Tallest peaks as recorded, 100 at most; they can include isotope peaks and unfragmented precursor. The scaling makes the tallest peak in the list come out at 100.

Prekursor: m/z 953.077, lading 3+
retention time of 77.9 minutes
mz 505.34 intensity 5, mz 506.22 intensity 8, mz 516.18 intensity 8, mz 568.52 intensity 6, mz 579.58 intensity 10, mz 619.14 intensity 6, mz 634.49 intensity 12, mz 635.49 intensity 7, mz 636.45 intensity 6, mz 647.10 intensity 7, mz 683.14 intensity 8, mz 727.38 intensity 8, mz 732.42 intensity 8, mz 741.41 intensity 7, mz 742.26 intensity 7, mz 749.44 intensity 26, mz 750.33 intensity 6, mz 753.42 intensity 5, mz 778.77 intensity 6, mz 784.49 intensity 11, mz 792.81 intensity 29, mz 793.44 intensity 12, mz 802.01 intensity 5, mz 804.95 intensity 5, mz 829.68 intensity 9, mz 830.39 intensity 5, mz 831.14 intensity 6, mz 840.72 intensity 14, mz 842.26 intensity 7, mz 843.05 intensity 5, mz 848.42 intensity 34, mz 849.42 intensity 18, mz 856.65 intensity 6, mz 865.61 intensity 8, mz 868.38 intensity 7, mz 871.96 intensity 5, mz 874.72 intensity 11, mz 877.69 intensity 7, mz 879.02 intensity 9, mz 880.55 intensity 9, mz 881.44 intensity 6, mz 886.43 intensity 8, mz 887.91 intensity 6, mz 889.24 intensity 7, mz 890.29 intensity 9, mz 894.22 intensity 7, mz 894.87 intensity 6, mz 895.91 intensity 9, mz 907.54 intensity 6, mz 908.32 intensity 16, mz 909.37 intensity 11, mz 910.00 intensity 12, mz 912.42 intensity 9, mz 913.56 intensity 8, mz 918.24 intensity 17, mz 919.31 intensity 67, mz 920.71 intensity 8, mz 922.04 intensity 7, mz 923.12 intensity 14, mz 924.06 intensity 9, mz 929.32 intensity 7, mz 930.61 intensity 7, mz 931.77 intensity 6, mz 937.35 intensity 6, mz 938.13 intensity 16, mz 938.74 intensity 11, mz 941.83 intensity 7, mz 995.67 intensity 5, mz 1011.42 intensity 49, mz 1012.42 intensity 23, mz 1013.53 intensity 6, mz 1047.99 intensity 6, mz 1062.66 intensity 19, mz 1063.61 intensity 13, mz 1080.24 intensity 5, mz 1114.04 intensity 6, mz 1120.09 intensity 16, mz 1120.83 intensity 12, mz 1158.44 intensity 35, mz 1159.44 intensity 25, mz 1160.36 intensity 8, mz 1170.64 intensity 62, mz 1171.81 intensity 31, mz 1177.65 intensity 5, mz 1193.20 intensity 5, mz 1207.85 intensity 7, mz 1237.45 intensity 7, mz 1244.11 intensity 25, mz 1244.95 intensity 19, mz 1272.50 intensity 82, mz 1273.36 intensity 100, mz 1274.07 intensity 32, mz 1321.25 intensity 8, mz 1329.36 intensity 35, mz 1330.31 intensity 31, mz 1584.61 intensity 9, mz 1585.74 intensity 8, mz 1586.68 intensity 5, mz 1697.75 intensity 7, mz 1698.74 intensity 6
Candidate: TPLGFTDCESDAMDCLFYVDETEKK (prob. 0.99)
PTMs: none; Molecular formula: C123H185N27O45S3; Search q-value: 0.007; Species: Grouper iridovirus
Explained peaks: 505.34 y4; 516.18 b5; 634.49 y5; 749.44 y6; 750.33 y6 iso1; 848.42 y7; 849.42 y7 iso1; 919.31 y24+++; 1011.42 y8; 1012.42 y8 iso1; 1120.83 y19++; 1158.44 y9; 1159.44 y9 iso1; 1237.45 b12; 1273.36 y22++

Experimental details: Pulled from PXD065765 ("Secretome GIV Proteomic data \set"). Organism: Grouper iridovirus. Recorded for this sample: strain: grouper kidney (GK) cell line; material: culture supernatant (secretome); treatment: Grouper iridovirus infection; dose: MOI 0.1; time: 24 hours post infection; extract: 0.1 µm filtered, 3 kDa concentrated supernatant proteins. Cleavage enzyme: trypsin. Which instrument and fragmentation? LTQ Orbitrap Velos and CID. Fragment masses are of low resolution, good to about 0.5 m/z.